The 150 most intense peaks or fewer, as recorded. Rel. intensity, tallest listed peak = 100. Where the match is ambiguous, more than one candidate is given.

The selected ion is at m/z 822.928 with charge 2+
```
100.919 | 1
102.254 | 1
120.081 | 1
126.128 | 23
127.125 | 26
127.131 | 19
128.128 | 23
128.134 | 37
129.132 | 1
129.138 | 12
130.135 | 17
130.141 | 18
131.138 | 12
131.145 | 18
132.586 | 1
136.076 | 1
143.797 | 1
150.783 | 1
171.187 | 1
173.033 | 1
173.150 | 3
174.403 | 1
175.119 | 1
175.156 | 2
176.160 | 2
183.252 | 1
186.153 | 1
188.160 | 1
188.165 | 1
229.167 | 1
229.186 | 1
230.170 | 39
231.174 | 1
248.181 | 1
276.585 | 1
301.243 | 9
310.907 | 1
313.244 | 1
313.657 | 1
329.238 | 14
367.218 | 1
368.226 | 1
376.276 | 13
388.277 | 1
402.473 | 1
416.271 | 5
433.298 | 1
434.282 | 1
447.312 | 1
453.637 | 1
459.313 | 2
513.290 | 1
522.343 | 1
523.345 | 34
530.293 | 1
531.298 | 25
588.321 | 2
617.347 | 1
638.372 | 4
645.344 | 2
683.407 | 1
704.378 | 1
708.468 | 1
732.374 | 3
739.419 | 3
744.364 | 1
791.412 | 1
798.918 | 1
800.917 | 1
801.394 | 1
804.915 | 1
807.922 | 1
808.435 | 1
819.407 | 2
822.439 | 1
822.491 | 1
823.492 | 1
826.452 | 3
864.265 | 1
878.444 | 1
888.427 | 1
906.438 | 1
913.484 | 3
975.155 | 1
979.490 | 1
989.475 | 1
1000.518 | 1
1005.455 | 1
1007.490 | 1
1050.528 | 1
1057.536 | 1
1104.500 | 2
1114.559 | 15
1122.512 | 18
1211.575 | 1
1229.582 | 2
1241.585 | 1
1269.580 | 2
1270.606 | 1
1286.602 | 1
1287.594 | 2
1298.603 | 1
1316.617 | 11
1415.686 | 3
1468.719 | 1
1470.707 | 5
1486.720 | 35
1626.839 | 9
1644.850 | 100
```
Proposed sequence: (tmt)-VSDGGSSSTDFK(tmt) (confidence 99%)
Modifications: a TMT 6/10/11-plex tag on the N-terminus and a TMT 6/10/11-plex tag on K12
Chemical formula: C64[13C]8H115N15[15N]2O26
Calculated mass: 1643.8408 Da
Intensity explained: 86%
Cleavages seen: 11 of 11
Species: Homo sapiens
Fragment ions:
  120.081 F immonium
  126.128 reporter
  127.125 reporter
  127.131 reporter
  128.128 reporter
  128.134 reporter
  129.132 reporter
  129.138 reporter
  130.135 reporter
  130.141 reporter
  131.138 reporter
  131.145 reporter
  230.170 whole tag
  231.174 whole tag isotope
  301.243 a1
  329.238 b1
  376.276 y1
  388.277 a2
  416.271 b2
  513.290 b3-H2O
  523.345 y2
  531.298 b3
  588.321 b4
  617.347 a5
  638.372 y3
  645.344 b5
  704.378 a6
  732.374 b6
  739.419 y4
  791.412 a7
  801.394 b7-H2O
  808.435 y5-H2O
  819.407 b7
  826.452 y5
  878.444 a8
  888.427 b8-H2O
  906.438 b8
  913.484 y6
  979.490 a9
  989.475 b9-H2O
  1000.518 y7
  1007.490 b9
  1057.536 y8
  1104.500 b10-H2O
  1114.559 y9
  1122.512 b10
  1211.575 y10-H2O
  1229.582 y10
  1241.585 a11
  1269.580 b11
  1298.603 y11-H2O
  1316.617 y11
  1644.850 precursor

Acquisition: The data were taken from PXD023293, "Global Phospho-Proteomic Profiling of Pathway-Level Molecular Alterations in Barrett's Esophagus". The sample was prepared from Homo sapiens. Experimental condition: material: esophageal biopsy; multiplexed: Barrett's esophagus, paired adjacent normal and non-Barrett's control biopsies. The protease used was trypsin. The experiment used Q Exactive HF-X as its mass spectrometer. Charge deconvolution was applied to those fragments whose charge was readable.